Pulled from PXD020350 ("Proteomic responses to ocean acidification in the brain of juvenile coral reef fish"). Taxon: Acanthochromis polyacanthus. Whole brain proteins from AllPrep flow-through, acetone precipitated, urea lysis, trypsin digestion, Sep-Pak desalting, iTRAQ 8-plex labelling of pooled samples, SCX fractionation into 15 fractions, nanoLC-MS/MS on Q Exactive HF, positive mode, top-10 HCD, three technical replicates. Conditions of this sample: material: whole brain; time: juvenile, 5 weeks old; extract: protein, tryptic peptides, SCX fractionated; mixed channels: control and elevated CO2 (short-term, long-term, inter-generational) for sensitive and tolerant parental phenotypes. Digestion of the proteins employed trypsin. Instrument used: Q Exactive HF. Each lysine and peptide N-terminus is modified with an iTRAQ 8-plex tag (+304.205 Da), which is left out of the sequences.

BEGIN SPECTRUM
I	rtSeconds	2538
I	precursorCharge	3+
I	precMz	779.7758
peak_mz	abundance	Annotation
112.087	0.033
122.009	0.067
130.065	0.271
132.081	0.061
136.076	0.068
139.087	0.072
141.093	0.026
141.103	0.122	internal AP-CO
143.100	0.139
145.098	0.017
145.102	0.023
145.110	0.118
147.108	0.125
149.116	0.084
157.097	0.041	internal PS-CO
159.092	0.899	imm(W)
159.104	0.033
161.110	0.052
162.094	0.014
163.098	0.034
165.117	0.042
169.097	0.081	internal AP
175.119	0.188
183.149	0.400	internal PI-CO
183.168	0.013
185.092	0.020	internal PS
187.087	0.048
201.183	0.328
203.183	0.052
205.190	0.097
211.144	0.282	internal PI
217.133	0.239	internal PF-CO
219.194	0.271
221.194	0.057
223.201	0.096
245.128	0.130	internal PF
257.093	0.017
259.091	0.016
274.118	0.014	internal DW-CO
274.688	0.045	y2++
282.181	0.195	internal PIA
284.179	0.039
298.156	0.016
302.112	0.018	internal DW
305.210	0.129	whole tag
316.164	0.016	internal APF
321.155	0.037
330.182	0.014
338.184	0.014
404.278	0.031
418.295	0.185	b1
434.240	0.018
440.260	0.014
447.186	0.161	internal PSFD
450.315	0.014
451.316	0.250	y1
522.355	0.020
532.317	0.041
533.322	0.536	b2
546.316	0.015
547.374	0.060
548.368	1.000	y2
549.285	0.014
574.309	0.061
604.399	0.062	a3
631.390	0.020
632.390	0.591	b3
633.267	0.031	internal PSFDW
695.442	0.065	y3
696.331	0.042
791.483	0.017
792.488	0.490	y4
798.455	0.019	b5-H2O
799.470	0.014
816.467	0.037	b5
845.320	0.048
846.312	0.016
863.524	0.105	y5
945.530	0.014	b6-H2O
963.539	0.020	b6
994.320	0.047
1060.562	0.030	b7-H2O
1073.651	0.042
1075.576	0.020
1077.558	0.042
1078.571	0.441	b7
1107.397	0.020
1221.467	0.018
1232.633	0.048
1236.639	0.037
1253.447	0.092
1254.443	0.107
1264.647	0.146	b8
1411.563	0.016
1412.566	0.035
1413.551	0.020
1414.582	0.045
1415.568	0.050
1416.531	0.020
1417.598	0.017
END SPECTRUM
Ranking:
#1 LDVPSFDWPIAPFPK [very strong, 99%]
Calculated mass: 2336.3030 Da; Mass error: +1.1 ppm; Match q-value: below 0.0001; Taxon: Acanthochromis polyacanthus; Residues whose order the peaks leave open: P4-S5, P9-I10